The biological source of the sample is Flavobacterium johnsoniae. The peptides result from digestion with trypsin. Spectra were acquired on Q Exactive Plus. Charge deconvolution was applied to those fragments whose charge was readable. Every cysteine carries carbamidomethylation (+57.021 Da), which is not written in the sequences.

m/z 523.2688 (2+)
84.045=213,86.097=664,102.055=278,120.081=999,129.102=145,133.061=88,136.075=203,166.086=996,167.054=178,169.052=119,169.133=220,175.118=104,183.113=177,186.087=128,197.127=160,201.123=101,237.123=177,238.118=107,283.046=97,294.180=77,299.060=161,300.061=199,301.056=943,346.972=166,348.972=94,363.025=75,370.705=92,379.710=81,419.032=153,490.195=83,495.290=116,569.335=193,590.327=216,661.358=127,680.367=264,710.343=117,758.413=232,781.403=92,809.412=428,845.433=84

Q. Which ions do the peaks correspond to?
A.
166.086: y1 +F
237.123: y2 +A
197.127: b2 +VP
495.290: b5 +IGQ
680.367: b7 +GQ
809.412: b8 +E
169.133: a2
186.087: internal-GQ
84.045: immonium E-H2O
86.097: immonium L/I
102.055: immonium E
120.081: immonium F

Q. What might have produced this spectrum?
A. VPIGQGQEAF
ID confidence: near certain, 99%
Other contenders: none close

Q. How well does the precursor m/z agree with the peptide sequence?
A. Taking 523.2693 as the calculated m/z, the error equals -0.9 ppm.

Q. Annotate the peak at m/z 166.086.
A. At m/z 166.086 the ion is y1, which denotes the last residue (F), charge 1+.

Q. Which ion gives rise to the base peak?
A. For m/z 120.081, the assignment is immonium F: the immonium ion of phenylalanine.